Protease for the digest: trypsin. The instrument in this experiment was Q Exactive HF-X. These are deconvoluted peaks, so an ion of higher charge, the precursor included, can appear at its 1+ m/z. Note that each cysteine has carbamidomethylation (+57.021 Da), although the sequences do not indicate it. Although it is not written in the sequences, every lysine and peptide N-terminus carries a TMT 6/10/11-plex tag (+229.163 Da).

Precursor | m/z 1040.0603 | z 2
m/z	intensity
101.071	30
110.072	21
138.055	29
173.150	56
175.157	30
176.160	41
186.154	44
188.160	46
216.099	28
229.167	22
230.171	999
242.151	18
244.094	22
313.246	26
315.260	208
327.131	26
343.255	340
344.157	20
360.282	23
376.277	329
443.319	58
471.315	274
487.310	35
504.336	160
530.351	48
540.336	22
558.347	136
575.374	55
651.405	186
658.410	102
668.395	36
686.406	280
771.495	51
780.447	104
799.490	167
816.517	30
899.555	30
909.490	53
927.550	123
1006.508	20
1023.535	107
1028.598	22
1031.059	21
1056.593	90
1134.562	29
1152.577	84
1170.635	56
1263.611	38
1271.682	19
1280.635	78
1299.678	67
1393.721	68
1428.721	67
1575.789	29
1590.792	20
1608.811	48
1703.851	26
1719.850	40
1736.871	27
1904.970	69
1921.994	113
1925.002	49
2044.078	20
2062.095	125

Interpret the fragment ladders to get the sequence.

Precursor m/z 1040.0603 at 2+ works out to 2078.106 Da neutral mass.

Stepping through the y ions from the C-terminus, beginning from water plus a proton (19.018):
y1 376.277: +357.259 = K(+229.16)
y2 504.336: +128.059 = Q
y3 651.405: +147.069 = F
y4 780.447: +129.042 = E
y5 909.490: +129.043 = E
y6 1023.535: +114.045 = N
y7 1152.577: +129.042 = E
y8 1280.635: +128.058 = Q
y9 1393.721: +113.086 = L/I
y11 1608.811: +215.090 = possibly N + T, or Q + S
y12 1736.871: +128.060 = Q
Beyond the last y ion, up to the whole peptide (MH+): 342.24 = L/I with the terminal +229.16

b series (read from the N-terminus; start 1.007, a proton):
b1 343.255: +342.248 = L/I with the terminal +229.16
b2 471.315: +128.060 = Q
b3 558.347: +87.032 = S
b4 686.406: +128.059 = Q
b5 799.490: +113.084 = L/I
b6 927.550: +128.060 = Q
b7 1056.593: +129.043 = E
b8 1170.635: +114.042 = N
b9 1299.678: +129.043 = E
b10 1428.721: +129.043 = E
b11 1575.789: +147.068 = F
b12 1703.851: +128.062 = Q
From the final b ion to the whole peptide (MH+ minus water): 357.25 = K(+229.16)

The matching peptide is LQSQLQENEEFQK; 2078.105 Da is its calculated mass. Note that the steps do not separate L from I.

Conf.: 99%
Interpreted peaks:
mz,ion
376.277,y1 +K
504.336,y2 +Q
651.405,y3 +F
780.447,y4 +E
909.490,y5 +E
1023.535,y6 +N
1152.577,y7 +E
1280.635,y8 +Q
1393.721,y9 +L
1608.811,y11 +SQ
1736.871,y12 +Q
343.255,b1 +L
471.315,b2 +Q
558.347,b3 +S
686.406,b4 +Q
799.490,b5 +L
927.550,b6 +Q
1056.593,b7 +E
1170.635,b8 +N
1299.678,b9 +E
1428.721,b10 +E
1575.789,b11 +F
1703.851,b12 +Q
487.310,y2-NH3
1006.508,y6-NH3
1134.562,y7-H2O
1263.611,y8-NH3
1590.792,y11-H2O
1719.850,y12-NH3
540.336,b3-H2O
668.395,b4-H2O
315.260,a1
443.319,a2
530.351,a3
658.410,a4
771.495,a5
899.555,a6
1028.598,a7
1271.682,a9
1031.059,prec-H2O(2+)
216.099,QS internal
242.151,QL internal
244.094,EN internal
344.157,QSQ internal
101.071,imm(Q)
230.171,intact tag